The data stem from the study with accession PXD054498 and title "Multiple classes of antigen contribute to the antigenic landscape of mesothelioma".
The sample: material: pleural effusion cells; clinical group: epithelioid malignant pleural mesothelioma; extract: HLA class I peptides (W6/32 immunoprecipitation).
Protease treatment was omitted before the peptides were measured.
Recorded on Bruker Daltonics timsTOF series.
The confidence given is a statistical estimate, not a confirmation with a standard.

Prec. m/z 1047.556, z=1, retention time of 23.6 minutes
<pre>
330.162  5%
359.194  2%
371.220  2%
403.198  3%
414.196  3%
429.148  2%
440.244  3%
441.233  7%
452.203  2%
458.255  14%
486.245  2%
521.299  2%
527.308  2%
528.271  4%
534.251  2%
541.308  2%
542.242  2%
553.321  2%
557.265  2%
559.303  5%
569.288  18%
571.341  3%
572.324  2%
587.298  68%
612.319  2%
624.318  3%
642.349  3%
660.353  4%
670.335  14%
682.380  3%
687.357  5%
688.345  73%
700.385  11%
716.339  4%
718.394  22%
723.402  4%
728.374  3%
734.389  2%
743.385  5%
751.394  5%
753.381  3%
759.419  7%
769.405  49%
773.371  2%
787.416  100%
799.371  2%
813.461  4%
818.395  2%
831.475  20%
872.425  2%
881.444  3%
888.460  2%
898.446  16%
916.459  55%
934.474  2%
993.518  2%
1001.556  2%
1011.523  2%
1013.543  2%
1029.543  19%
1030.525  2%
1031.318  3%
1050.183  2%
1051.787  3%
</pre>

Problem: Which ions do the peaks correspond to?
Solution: 718.394 = y6; 831.475 = y7; 330.162 = b3; 458.255 = b4; 587.298 = b5; 688.345 = b6; 787.416 = b7; 916.459 = b8; 700.385 = y6-H2O; 813.461 = y7-H2O; 440.244 = b4-H2O; 441.233 = b4-NH3; 569.288 = b5-H2O; 670.335 = b6-H2O; 769.405 = b7-H2O; 898.446 = b8-H2O; 559.303 = a5; 660.353 = a6; 759.419 = a7; 888.460 = a8; 1029.543 = precursor-H2O; 1030.525 = precursor-NH3; 359.194 = KET internal; 371.220 = ELK internal

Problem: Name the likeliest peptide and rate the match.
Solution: SELKETVEL
Confidence: confident, 99%